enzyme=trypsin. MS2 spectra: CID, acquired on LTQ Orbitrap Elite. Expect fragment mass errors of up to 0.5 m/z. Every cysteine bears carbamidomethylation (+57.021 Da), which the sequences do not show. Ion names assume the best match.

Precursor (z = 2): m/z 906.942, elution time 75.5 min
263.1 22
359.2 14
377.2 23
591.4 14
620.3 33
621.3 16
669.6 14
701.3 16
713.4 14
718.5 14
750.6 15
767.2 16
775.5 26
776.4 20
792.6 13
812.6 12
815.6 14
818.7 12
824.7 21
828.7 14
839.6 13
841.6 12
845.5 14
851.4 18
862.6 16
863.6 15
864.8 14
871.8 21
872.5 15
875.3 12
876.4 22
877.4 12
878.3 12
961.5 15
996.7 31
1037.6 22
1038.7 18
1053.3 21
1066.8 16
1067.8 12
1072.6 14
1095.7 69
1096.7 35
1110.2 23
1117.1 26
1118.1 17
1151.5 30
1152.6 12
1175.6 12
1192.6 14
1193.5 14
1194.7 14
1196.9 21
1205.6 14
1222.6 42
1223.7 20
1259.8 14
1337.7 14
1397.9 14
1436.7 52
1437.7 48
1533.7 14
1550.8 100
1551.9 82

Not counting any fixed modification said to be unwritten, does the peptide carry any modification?
Negative.

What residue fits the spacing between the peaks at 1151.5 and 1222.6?
Delta = 71.1; match: alanine (A) (residue mass 71.0).

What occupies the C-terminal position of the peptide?
Phenylalanine (F)

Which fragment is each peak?
ion	m/z
y2	263.1
y3-H2O	359.2
y3	377.2
y5	591.4
b7	851.4
b9	1037.6
b9 isotope	1038.7
b10	1151.5
b10 isotope	1152.6
y11	1205.6
b11	1222.6
b11 isotope	1223.7
b12	1337.7
b13	1436.7
b13 isotope	1437.7
b14-NH3	1533.7
b14	1550.8
b14 isotope	1551.9

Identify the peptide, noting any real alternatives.
FVLTFDKDANADVNPF, probability 99%

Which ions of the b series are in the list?
b7, b9, b10, b11, b12, b13 and b14.

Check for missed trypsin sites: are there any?
Missed cleavage count: 1; located after K7.

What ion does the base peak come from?
You are looking at b14 at m/z 1550.8, which corresponds to the first 14 residues (FVLTFDKDANADVN), charge 1+.